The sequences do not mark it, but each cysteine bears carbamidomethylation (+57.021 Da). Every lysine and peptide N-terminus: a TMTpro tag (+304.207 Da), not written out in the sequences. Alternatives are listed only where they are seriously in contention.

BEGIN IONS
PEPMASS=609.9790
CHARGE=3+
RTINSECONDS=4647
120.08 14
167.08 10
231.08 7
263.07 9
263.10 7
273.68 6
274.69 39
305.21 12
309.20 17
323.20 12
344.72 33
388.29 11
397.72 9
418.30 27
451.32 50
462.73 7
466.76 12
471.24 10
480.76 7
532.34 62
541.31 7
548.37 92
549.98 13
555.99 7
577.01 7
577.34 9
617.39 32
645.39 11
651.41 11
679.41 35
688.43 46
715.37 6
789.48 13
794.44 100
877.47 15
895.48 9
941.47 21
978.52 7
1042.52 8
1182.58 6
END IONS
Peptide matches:
1) LNFDM[Oxidation]TAS[Phospho]PK, probability 99%
PTMs: oxidation on M5 and phosphorylation on S8
Chemical formula: C65[13C]14H129N14[15N]4O26PS
Calculated mass: 1826.9135 Da
Error: +0.9 ppm
Intensity explained: 81%
Bond coverage: 9 of 9
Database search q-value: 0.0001
Observed mass: 1826.915 Da
Stretches of unproven order: none
Peak annotations:
ion	m/z
imm. F	120.08
int DM[Oxidation]	263.07
int FD	263.10
y2++	274.69
cleaved tag	305.21
y3-H3PO4++	309.20
y4-H3PO4++	344.72
b1	418.30
y1	451.32
b2	532.34
y2	548.37
y3-H3PO4	617.39
a3	651.41
b3	679.41
y4-H3PO4	688.43
y3	715.37
y5-H3PO4	789.48
b4	794.44
b5-CH4SO	877.47
b5	941.47
b6-CH4SO	978.52
b6	1042.52
b8-H3PO4	1182.58

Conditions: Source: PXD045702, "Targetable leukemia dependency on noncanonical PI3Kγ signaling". Origin (species): Homo sapiens. Recorded for this sample: extract: phosphopeptide enrichment (Fe-NTA). The protease used was trypsin. Instrument: Orbitrap Fusion Lumos, HCD.